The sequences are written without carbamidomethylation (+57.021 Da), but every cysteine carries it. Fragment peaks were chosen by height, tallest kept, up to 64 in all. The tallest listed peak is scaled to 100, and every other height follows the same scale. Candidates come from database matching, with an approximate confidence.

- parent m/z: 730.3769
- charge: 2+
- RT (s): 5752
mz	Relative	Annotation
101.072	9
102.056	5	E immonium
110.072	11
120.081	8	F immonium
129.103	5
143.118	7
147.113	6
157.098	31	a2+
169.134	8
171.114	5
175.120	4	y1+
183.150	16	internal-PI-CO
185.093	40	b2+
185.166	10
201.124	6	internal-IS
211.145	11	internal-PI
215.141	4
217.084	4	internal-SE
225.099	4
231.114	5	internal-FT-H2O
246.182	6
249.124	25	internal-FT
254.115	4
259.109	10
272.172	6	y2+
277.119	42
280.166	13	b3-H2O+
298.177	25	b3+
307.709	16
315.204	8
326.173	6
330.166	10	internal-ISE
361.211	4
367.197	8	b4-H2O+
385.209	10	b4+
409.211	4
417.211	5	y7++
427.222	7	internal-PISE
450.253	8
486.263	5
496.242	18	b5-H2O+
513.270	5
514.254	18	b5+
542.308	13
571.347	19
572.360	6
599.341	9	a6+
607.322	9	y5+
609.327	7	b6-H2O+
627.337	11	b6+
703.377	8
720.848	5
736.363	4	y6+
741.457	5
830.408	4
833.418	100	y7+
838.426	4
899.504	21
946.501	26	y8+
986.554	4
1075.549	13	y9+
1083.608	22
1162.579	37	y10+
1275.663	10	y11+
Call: SPISELPESFTPR
Assignment confidence: 0.99
Not ruled out: none in contention
PTMs: none | Monoisotopic mass: 1458.7355 Da | Precursor error: +2.6 ppm | Residues the ladder does not order: S1-P2, S9-T11
Further peaks fit a co-eluting peptide: EFVPSSAGLPIDVK (2+), giving y1+ 147.113, y2+ 246.182, b2+ 277.119, y3+ 361.211, y5+ 571.347, y7+ 741.457, y10+ 986.554, y11+ 1083.608

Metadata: Organism(s): Marchantia polymorpha. The protease here was trypsin. Setup: Q Exactive, HCD.